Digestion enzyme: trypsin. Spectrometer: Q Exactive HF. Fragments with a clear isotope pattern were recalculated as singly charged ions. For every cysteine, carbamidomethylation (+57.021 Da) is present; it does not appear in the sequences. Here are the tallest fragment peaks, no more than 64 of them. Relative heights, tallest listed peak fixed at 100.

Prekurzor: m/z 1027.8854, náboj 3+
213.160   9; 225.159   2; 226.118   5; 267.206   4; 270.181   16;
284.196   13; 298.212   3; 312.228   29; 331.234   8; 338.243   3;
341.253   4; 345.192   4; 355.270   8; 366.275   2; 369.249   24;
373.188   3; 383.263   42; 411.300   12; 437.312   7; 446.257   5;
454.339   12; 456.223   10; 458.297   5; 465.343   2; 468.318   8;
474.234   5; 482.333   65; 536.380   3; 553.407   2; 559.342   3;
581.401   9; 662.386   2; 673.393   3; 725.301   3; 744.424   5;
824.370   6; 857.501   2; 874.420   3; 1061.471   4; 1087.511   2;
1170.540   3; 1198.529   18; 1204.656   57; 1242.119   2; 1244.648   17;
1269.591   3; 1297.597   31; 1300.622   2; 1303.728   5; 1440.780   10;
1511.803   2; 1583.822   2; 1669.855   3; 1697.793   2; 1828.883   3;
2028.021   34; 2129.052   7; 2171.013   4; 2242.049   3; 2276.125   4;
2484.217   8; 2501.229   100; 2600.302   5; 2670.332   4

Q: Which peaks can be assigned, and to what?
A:
331.23: y_3
446.26: y_4
559.34: y_5
673.39: y_6
744.42: y_7
857.50: y_8
1204.66: y_11
1303.73: y_12
1440.78: y_13
1511.80: y_14
2028.02: y_19
2129.05: y_20
2276.13: y_21
2501.23: y_24
2600.30: y_25
312.23: b_3
411.30: b_4
482.33: b_5
581.40: b_6
2484.22: y_24-NH3
1242.12: y_24-H2O 2+
454.34: a_5
553.41: a_6
213.16: internal VL
226.12: internal PGA
270.18: internal VAV
284.20: internal LVA
373.19: internal PGAF
383.26: internal VLVA
474.23: internal PGAFT

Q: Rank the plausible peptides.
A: VVLVAVPGAFTPTCSAAHVPSYLANLDALK (0.98)

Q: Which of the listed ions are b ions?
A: b3, b4, b5 and b6.

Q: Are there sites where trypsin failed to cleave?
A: There are none.

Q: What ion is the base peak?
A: The peak at m/z 2501.229 is assigned to y_24, which represents the last 24 residues (PGAFTPTCSAAHVPSYLANLDALK), charge 1+.

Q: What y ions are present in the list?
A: y3, y4, y5, y6, y7, y8, y11, y12, y13, y14, y19, y20, y21, y24 and y25.